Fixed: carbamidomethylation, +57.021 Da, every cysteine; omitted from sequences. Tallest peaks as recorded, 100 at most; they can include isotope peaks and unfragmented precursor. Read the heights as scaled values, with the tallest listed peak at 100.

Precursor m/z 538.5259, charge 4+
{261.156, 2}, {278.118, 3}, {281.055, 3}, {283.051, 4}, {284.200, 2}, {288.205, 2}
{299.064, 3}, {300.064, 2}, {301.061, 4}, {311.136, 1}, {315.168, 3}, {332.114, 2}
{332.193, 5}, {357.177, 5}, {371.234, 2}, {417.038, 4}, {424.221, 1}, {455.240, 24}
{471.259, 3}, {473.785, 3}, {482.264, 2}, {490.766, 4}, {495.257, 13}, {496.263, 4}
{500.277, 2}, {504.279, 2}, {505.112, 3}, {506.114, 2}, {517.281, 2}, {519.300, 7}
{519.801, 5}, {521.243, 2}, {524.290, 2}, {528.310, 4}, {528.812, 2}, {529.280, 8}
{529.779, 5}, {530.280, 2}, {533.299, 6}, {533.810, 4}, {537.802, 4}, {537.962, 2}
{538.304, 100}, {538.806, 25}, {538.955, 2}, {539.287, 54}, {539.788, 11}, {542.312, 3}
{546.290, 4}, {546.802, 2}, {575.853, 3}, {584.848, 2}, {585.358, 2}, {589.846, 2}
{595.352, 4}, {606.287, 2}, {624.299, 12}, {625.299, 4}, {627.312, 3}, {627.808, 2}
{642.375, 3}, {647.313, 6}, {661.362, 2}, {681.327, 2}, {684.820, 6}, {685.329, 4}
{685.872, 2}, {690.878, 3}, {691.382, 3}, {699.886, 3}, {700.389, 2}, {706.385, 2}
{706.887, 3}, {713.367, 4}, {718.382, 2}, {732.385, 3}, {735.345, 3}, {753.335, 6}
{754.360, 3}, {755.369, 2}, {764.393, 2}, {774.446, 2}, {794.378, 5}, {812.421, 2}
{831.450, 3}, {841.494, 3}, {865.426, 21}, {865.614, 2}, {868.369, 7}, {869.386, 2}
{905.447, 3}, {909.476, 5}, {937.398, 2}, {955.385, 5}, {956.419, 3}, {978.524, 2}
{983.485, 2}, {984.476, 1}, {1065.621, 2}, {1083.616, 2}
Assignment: EIKELKDAGVLSDEEYNAK (confidence 99%)
Chemical formula: C93H151N23O35 | Monoisotopic mass: 2150.0743 Da | Explained intensity: 19% | From protein: Antifreeze protein (MXAN_5582, Q1D0V2) | Neutral mass: 2150.074 Da
Fragment ions: 315.168 y3-NH3; 332.193 y3; 371.234 b3; 482.264 b4-H2O; 495.257 y4; 496.263 y4 iso1; 500.277 b4; 533.299 b10-H2O 2+; 542.312 b10 2+; 589.846 b11-H2O 2+; 595.352 b5-H2O; 606.287 y5-H2O; 624.299 y5; 625.299 y5 iso1; 642.375 b12 2+; 690.878 b13-H2O 2+; 691.382 b13-H2O 2+ iso1; 699.886 b13 2+; 700.389 b13 2+ iso1; 735.345 y6-H2O; 753.335 y6; 764.393 b14 2+; 868.369 y7; 937.398 y8-H2O; 955.385 y8; 1083.616 b10

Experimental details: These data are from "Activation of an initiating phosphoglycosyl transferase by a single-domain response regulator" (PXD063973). The specimen is from Myxococcus xanthus DK 1622. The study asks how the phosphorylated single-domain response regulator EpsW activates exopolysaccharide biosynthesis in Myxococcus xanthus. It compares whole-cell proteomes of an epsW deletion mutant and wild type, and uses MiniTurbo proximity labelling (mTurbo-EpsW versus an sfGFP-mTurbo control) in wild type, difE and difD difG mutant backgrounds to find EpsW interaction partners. Sample conditions: strain: DK1622 background; material: cells. Proteolytic enzyme: trypsin. The peptide ions were fragmented by HCD; the mass spectrometer was Orbitrap Exploris 480.